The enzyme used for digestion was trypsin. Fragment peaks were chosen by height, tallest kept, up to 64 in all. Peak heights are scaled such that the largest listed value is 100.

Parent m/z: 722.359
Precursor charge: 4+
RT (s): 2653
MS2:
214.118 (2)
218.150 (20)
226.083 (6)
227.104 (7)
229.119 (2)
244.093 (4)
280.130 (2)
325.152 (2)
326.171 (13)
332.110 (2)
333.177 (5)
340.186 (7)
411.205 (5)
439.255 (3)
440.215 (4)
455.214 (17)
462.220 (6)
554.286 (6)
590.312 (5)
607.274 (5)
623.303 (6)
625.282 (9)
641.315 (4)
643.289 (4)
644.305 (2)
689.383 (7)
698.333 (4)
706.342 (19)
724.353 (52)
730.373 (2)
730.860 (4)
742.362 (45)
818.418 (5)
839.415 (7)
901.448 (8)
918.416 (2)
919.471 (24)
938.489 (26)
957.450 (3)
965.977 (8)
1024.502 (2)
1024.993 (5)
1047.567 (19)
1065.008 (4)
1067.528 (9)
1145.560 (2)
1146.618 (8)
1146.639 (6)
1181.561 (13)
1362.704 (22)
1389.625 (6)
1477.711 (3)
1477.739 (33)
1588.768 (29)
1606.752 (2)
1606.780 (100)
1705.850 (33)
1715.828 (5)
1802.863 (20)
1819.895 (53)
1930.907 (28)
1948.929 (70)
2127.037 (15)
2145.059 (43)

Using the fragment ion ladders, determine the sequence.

The precursor m/z of 722.359 at charge 4+ translates to a neutral mass of 2885.407 Da.

y series, C-terminal end first, starting from the mass of water plus a proton (19.018):
y2 218.150: +199.132 = a mass that would fit A + K
y3 333.177: +115.027 = D
y4 462.220: +129.043 = E
y5 590.312: +128.092 = K
y6 689.383: +99.071 = V
y7 818.418: +129.035 = E
y8 919.471: +101.053 = T
y9 1047.567: +128.096 = K
y10 1146.639: +99.072 = V
y12 1362.704: +216.065 = a mass that would fit D + T, or E + S
y13 1477.739: +115.035 = D
y14 1606.780: +129.041 = E
y15 1705.850: +99.070 = V
y16 1819.895: +114.045 = N
y17 1948.929: +129.034 = E
y19 2145.059: +196.130 = a mass that would fit P + V
Step from the final y ion to the whole peptide (MH+): 741.36 = an unread stretch

The b ladder begins at 1.007 (a proton) and is read from the N-terminus:
b(n) 326.171: +325.164 = an unread stretch
b(n) 439.255: +113.084 = L/I
b(n) 554.286: +115.031 = D
b(n) 641.315: +87.029 = S
b(n) 742.362: +101.047 = T
b(n) 839.415: +97.053 = P
b(n) 938.489: +99.074 = V
b(n) 1067.528: +129.039 = E
b(n) 1181.561: +114.033 = N

These singly charged ions give only part of the sequence: (325.164 Da)LDSTPVENVED(216.065 Da)VKTEVKED(199.132 Da). L = Leu or Ile.

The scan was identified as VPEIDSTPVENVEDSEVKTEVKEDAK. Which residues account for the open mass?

VPE accounts for the 325.164 gap (calc. 325.164).
SE accounts for the 216.065 gap (calc. 216.075).
AK accounts for the 199.132 gap (calc. 199.132).
The whole peptide comes to 2885.403 Da, against 2885.407 measured.

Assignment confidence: almost certain
Matched peaks: 214.118 int(NV); 218.150 y2; 226.083 int(EN-H2O); 227.104 int(PE); 229.119 int(ID); 244.093 int(EN); 326.171 b3; 332.110 int(EDS); 333.177 y3; 340.186 int(PEI); 439.255 b4; 440.215 int(PVEN); 455.214 int(PEID); 462.220 y4; 554.286 b5; 590.312 y5; 623.303 b6-H2O; 641.315 b6; 643.289 int(PEIDST); 689.383 y6; 724.353 b7-H2O; 730.373 y13-H2O^2+; 730.860 y13-NH3^2+; 742.362 b7; 818.418 y7; 839.415 b8; 919.471 y8; 938.489 b9; 1024.502 y18^2+; 1047.567 y9; 1067.528 b10; 1146.639 y10; 1181.561 b11; 1362.704 y12; 1477.739 y13; 1588.768 y14-H2O; 1606.780 y14; 1705.850 y15; 1802.863 y16-NH3; 1819.895 y16; 1948.929 y17; 2127.037 y19-H2O; 2145.059 y19